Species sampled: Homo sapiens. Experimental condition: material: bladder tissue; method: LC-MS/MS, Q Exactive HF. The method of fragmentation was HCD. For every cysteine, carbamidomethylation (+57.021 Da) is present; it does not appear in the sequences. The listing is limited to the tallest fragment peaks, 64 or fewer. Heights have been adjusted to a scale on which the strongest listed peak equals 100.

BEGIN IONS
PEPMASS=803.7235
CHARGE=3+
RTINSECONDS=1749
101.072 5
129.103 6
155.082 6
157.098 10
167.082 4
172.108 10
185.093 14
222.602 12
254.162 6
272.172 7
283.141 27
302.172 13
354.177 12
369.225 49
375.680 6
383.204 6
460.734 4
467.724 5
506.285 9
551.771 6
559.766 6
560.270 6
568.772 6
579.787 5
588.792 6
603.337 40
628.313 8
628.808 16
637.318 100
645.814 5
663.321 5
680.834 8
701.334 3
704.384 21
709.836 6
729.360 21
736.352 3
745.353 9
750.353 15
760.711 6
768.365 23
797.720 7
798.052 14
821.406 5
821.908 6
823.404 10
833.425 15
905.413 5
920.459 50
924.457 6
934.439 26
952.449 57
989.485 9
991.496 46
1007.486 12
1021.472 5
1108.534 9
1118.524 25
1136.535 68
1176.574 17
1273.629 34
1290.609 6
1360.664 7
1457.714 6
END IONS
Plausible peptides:
  EPRPNSSPSPSPGQASETPHPRP, probability 0.99
Modified residues: none | Chemical formula: C101H157N33O36 | Precursor mass error: +0.7 ppm | Intensity explained: 93% | Protein match: Sulfotransferase 2B1 (SULT2B1, O00204) | Position in protein: 342-364 | Residues whose order the peaks leave open: P2-R3, P4-S7, P8-S9, R22-P23
Assigned peaks: 101.072 = imm(Q) | 155.082 = internal PG | 157.098 = internal SP-CO | 167.082 = internal SP-H2O | 185.093 = internal SP | 254.162 = y2-H2O | 272.172 = y2 | 283.141 = internal PGQ | 302.172 = y5++ | 354.177 = internal PGQA | 369.225 = y3 | 375.680 = b7-H2O++ | 383.204 = b3 | 460.734 = y8++ | 467.724 = b9-H2O++ | 506.285 = y4 | 551.771 = y10-NH3++ | 559.766 = b11-H2O++ | 560.270 = b11-H2O++ iso1 | 568.772 = b11++ | 579.787 = y11-H2O++ | 588.792 = y11++ | 603.337 = y5 | 628.313 = y12-H2O++ | 628.808 = y12-NH3++ | 637.318 = y12++ | 645.814 = b13++ | 663.321 = b6-H2O | 680.834 = y13++ | 704.384 = y6 | 709.836 = b14++ | 729.360 = y14++ | 736.352 = b15-H2O++ | 745.353 = b15++ | 750.353 = b7-H2O | 760.711 = y22+++ | 768.365 = b7 | 797.720 = p-H2O+++ | 798.052 = p-NH3+++ | 821.406 = y16++ | 821.908 = y16++ iso1 | 833.425 = y7 | 920.459 = y8 | 924.457 = a9 | 934.439 = b9-H2O | 952.449 = b9 | 991.496 = y9 | 1108.534 = a11 | 1118.524 = b11-H2O | 1136.535 = b11 | 1176.574 = y11 | 1273.629 = y12 | 1290.609 = b13 | 1360.664 = y13 | 1457.714 = y14